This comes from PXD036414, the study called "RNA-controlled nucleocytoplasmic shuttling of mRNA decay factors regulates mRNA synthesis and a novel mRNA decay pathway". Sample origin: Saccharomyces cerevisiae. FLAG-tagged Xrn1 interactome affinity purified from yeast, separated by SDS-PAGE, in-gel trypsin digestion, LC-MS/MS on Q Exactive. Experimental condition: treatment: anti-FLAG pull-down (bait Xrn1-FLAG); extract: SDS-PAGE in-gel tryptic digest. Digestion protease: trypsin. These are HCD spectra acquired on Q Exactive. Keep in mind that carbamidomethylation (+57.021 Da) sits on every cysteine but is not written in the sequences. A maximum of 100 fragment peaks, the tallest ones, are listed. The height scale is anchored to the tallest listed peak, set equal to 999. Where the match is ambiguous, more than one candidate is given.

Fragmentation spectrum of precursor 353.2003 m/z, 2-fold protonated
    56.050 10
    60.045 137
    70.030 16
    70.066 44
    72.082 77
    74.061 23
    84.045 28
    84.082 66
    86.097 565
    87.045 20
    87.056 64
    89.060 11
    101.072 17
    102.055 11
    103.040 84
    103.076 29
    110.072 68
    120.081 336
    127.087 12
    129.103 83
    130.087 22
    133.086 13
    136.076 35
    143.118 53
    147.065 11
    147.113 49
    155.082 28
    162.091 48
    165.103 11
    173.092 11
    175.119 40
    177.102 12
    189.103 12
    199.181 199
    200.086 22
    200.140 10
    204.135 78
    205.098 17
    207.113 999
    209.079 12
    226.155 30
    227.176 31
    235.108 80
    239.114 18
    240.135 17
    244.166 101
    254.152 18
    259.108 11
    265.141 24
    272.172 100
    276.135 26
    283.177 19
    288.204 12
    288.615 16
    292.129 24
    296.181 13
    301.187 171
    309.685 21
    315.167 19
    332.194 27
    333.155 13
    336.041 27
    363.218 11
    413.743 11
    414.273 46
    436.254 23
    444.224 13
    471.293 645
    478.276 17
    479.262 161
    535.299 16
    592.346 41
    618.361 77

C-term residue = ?
It is lysine (K).

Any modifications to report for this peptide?
No, none.

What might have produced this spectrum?
SFGLGPK
Posterior probability: 99%
Alternative assignments: none

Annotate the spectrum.
* 60.045 = a1
* 70.066 = P immonium
* 84.082 = K-NH3 immonium
* 86.097 = L/I immonium
* 120.081 = F immonium
* 127.087 = internal GP-CO
* 129.103 = y1-H2O
* 130.087 = y1-NH3
* 147.113 = y1
* 155.082 = internal GP
* 177.102 = internal FG-CO
* 205.098 = internal FG
* 207.113 = a2
* 226.155 = y2-H2O
* 235.108 = b2
* 244.166 = y2
* 283.177 = y3-H2O
* 292.129 = b3
* 301.187 = y3
* 309.685 = y6++
* 414.273 = y4
* 444.224 = b5-H2O
* 471.293 = y5
* 618.361 = y6

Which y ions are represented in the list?
y1, y2, y3, y4, y5 and y6.

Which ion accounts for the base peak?
m/z 207.113 represents a2, namely the first 2 residues (SF), charge 1+, minus CO.